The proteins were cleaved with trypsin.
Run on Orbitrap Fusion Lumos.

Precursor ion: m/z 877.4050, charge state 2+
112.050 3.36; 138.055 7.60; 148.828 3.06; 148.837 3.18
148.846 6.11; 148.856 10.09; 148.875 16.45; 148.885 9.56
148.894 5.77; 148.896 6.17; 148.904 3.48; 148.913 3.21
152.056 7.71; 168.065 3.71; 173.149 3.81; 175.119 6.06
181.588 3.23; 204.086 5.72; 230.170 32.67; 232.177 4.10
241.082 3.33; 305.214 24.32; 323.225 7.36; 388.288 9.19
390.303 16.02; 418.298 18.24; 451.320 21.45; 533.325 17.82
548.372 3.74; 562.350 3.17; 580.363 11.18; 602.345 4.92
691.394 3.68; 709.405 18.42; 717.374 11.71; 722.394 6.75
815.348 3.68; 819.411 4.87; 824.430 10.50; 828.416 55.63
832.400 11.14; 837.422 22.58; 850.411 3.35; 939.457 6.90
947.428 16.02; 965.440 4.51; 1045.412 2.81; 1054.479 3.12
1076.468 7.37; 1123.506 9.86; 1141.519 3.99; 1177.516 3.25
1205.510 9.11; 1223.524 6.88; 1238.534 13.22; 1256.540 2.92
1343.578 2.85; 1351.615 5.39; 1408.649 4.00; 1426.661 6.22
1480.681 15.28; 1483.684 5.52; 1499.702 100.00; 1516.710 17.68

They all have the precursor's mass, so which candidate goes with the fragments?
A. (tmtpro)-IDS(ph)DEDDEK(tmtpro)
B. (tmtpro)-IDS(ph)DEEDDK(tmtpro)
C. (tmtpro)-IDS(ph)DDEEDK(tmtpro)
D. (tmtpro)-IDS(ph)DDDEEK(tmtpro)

Select D ((tmtpro)-IDS(ph)DDDEEK(tmtpro)).

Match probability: 99%
Fragment ions:
y1	451.320
y2	580.363
y3	709.405
y4	824.430
y5	939.457
y6	1054.479
b1	418.298
b2	533.325
b4	815.348
b6	1045.412
y2-H2O	562.350
y3-H2O	691.394
y7-H3PO4	1123.506
y8-H3PO4	1238.534
b3-H3PO4	602.345
b4-H3PO4	717.374
b5-H3PO4	832.400
b6-H3PO4	947.428
b7-H3PO4	1076.468
b8-H3PO4	1205.510
a1	390.303
precursor-H3PO4^2	828.416
cleaved tag	305.214